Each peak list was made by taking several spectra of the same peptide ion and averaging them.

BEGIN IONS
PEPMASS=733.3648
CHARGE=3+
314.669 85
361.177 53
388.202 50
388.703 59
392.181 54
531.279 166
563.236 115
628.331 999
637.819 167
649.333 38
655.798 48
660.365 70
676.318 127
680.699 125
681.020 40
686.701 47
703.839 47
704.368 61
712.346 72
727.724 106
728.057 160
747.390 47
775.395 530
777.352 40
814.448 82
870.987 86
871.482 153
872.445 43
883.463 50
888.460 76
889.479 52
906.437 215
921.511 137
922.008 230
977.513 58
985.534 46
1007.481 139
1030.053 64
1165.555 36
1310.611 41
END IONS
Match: DLYGN(+0.98)IVLSGGTTMFPGIADR
Confidence: 0.90
Calculated mass: 2197.0725 Da | Intensity explained: 47% | Backbone bonds with an ion: 7 of 20 | Residues the ladder does not order: D1-G10, G11-T12, G17-I18, A19-R21
Fragment ions: 361.177 -> y3; 531.279 -> y5; 628.331 -> y6; 314.669 -> y6++; 775.395 -> y7; 388.202 -> y7++; 906.437 -> y8; 1007.481 -> y9; 1165.555 -> y11

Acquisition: Taxonomy: Zea mays. Fragmentation was carried out by CID.